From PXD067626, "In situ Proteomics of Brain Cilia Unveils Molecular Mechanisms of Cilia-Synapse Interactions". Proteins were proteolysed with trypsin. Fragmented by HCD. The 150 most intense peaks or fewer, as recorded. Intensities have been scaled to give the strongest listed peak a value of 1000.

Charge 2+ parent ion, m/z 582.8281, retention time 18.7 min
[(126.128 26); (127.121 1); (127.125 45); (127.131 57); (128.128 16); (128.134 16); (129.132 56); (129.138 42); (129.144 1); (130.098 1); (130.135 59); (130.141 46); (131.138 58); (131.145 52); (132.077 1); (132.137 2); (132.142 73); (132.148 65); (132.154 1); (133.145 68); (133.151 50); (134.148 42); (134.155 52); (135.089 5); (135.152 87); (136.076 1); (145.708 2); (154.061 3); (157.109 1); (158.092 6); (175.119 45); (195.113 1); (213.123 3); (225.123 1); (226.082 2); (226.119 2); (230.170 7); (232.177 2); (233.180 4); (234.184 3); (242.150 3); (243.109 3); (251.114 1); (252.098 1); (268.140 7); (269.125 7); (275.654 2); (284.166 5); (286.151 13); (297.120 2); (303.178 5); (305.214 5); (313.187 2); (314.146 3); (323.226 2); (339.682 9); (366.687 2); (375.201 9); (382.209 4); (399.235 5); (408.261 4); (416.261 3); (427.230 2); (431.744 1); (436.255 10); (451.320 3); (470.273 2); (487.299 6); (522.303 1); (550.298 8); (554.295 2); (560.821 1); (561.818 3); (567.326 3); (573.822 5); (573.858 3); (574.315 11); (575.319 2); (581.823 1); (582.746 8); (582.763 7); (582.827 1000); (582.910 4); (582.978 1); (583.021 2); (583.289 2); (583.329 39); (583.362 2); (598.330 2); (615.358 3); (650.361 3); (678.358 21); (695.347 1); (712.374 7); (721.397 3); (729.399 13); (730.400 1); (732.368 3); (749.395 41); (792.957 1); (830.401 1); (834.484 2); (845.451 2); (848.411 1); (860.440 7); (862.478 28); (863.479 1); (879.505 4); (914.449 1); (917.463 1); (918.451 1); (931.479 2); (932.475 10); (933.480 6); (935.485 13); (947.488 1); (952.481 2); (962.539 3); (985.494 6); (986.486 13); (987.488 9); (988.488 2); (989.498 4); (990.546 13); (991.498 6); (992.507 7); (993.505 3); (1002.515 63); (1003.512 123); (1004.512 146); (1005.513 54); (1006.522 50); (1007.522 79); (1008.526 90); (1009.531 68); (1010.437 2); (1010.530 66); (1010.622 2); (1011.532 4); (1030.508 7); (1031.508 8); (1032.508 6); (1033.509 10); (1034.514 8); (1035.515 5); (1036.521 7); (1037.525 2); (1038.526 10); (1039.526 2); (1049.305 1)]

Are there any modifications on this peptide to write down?
Yes, namely a TMTpro tag on the N-terminus.

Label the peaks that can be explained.
y1 +R = 175.119, y2 +Q = 303.178, y3 +L = 416.261, y4 +A = 487.299, y5 +Q = 615.358, y6 +N = 729.399, b1 +[TMTpro]-M = 436.255, b2 +N = 550.298, b3 +Q = 678.358, b4 +A = 749.395, b5 +L = 862.478, b6 +Q = 990.546, y1-H2O = 157.109, y1-NH3 = 158.092, y2-NH3 = 286.151, y3-NH3 = 399.235, y4-NH3 = 470.273, y5-NH3 = 598.330, y6-NH3 = 712.374, b4-NH3 = 732.368, b5-NH3 = 845.451, a1 = 408.261, a2 = 522.303, a3 = 650.361, a4 = 721.397, a5 = 834.484, a6 = 962.539, precursor-H2O 2+ = 573.822, precursor-NH3 2+ = 574.315, precursor 2+ = 582.827, internal QAL = 313.187, internal NQA = 314.146, internal NQAL = 427.230, intact tag = 305.214, reporter ion = 126.128, reporter ion = 127.121, reporter ion = 127.125, reporter ion = 127.131, reporter ion = 128.128, reporter ion = 128.134, reporter ion = 129.132, reporter ion = 129.138, reporter ion = 129.144, reporter ion = 130.135, reporter ion = 130.141, reporter ion = 131.138, reporter ion = 131.145, reporter ion = 132.137, reporter ion = 132.142, reporter ion = 132.148, reporter ion = 132.154, reporter ion = 133.145, reporter ion = 133.151, reporter ion = 134.148, reporter ion = 134.155, reporter ion = 135.152, y6 isotope = 730.400, b5 isotope = 863.479

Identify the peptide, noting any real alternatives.
[TMTpro]-MNQALQR (95%)

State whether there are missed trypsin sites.
No missed sites.